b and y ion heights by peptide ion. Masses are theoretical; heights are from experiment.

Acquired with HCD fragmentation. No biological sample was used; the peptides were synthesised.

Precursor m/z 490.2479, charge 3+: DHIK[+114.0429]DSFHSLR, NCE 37
175.119 = 250 y1
253.093 = 999 b2
256.651 = 290 y4²⁺
288.203 = 80 y2
330.185 = 30 y5²⁺
366.177 = 180 b3
373.701 = 60 y6²⁺
375.235 = 659 y3
431.214 = 20 y7²⁺
512.294 = 539 y4
552.283 = 90 y8²⁺
608.315 = 30 b4
608.825 = 30 y9²⁺
659.362 = 120 y5
677.355 = 10 y10²⁺
723.342 = 20 b5
746.394 = 220 y6
810.374 = 20 b6
861.421 = 270 y7
1103.559 = 60 y8

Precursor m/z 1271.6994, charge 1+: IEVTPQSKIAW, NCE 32
243.134 = 215 b2
342.202 = 200 b3
443.250 = 230 b4
517.313 = 200 y4
604.345 = 277 y5
668.361 = 154 b6
755.393 = 108 b7
829.457 = 860 y7
883.488 = 338 b8
930.504 = 154 y8
996.572 = 999 b9
1067.609 = 615 b10

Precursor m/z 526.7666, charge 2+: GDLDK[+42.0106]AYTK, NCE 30
147.113 = 200 y1
173.056 = 140 b2
248.160 = 210 y2
286.140 = 120 b3
326.687 = 10 y5²⁺
384.200 = 40 y6²⁺
401.167 = 20 b4
411.224 = 220 y3
440.742 = 350 y7²⁺
482.261 = 290 y4
498.256 = 10 y8²⁺
571.272 = 10 b5
642.309 = 20 b6
652.366 = 430 y5
767.393 = 999 y6
880.477 = 240 y7

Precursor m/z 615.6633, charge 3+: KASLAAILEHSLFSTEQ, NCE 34
147.076 = 999 y1
200.139 = 60 b2
276.119 = 60 y2
287.171 = 30 b3
377.167 = 20 y3
400.255 = 50 b4
464.199 = 20 y4
471.293 = 70 b5
517.803 = 200 b10²⁺
542.330 = 120 b6
561.319 = 619 b11²⁺
617.861 = 360 b12²⁺
655.414 = 100 b7
691.396 = 270 b13²⁺
734.912 = 70 b14²⁺
768.498 = 30 b8
785.435 = 20 b15²⁺
849.957 = 30 b16²⁺
897.540 = 70 b9
1034.599 = 40 b10
1121.631 = 20 b11
1234.715 = 30 b12

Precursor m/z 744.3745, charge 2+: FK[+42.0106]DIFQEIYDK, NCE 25
147.113 = 60 y1
262.140 = 130 y2
318.181 = 629 b2
425.203 = 280 y3
433.208 = 380 b3
538.287 = 100 y4
546.292 = 170 b4
667.330 = 110 y5
670.840 = 140 y10²⁺
693.361 = 40 b5
795.388 = 190 y6
942.457 = 500 y7
950.462 = 40 b7
1055.541 = 160 y8
1063.546 = 40 b8
1170.568 = 999 y9

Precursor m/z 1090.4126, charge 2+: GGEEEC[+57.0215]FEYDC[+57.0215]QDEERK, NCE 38
115.050 = 220 b2
244.093 = 549 b3
303.214 = 330 y2
373.135 = 310 b4
432.257 = 360 y3
502.178 = 160 b5
561.299 = 669 y4
662.209 = 70 b6
676.326 = 250 y5
804.385 = 90 y6
964.415 = 999 y7
1079.442 = 739 y8
1242.505 = 669 y9
1371.548 = 420 y10
1518.617 = 210 y11

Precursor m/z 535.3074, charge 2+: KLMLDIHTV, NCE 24
110.071 = 80 H immonium
219.134 = 410 y2
242.186 = 200 b2
356.193 = 220 y3
373.227 = 110 b3
426.244 = 549 b7²⁺
469.277 = 430 y4
471.260 = 20 y8²⁺
476.768 = 999 b8²⁺
584.304 = 170 y5
601.338 = 529 b5
697.388 = 180 y6
714.422 = 170 b6
828.428 = 569 y7
851.481 = 320 b7
941.512 = 440 y8

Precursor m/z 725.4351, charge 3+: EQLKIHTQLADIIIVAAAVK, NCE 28
147.113 = 205 y1
246.181 = 102 y2
258.108 = 282 b2
317.218 = 102 y3
371.193 = 51 b3
388.255 = 205 y4
425.743 = 26 b7²⁺
459.293 = 256 y5
489.772 = 230 b8²⁺
546.314 = 256 b9²⁺
558.361 = 461 y6
581.833 = 205 b10²⁺
612.372 = 51 b5
639.346 = 999 b11²⁺
671.445 = 871 y7
695.888 = 410 b12²⁺
713.437 = 154 y14²⁺
749.430 = 179 b6
752.430 = 230 b13²⁺
781.967 = 51 y15²⁺
784.529 = 999 y8
808.972 = 230 b14²⁺
838.509 = 102 y16²⁺
850.478 = 102 b7
858.506 = 51 b15²⁺
894.025 = 51 b16²⁺
897.613 = 256 y9
902.556 = 128 y17²⁺
929.543 = 26 b17²⁺
959.098 = 256 y18²⁺
965.062 = 128 b18²⁺
978.537 = 51 b8
1012.640 = 487 y10
1083.677 = 487 y11
1196.761 = 179 y12

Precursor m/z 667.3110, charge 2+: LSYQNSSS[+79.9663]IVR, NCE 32
175.119 = 699 y1
201.123 = 460 b2
274.187 = 340 y2
364.187 = 100 b3
387.271 = 180 y3
485.721 = 100 y8²⁺
492.245 = 110 b4
641.302 = 140 y5
728.334 = 460 y6
842.377 = 999 y7
1133.499 = 310 y9
1220.531 = 270 y10

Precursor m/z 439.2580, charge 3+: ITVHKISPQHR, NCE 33
175.119 = 250 y1
215.139 = 170 b2
269.148 = 190 y4²⁺
312.178 = 140 y2
312.664 = 80 y5²⁺
433.254 = 200 y7²⁺
440.236 = 120 y3
451.266 = 20 b4
501.783 = 999 y8²⁺
537.289 = 450 y4
551.317 = 210 y9²⁺
579.361 = 130 b5
601.841 = 470 y10²⁺
624.321 = 659 y5
737.405 = 979 y6
865.500 = 659 y7
1002.559 = 80 y8

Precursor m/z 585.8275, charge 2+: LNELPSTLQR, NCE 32
175.119 = 30 y1
228.134 = 270 b2
303.178 = 10 y2
351.201 = 70 y6²⁺
357.177 = 460 b3
416.262 = 10 y3
470.261 = 30 b4
517.309 = 10 y4
604.341 = 40 y5
701.394 = 999 y6
814.478 = 110 y7
943.521 = 110 y8
1057.564 = 20 y9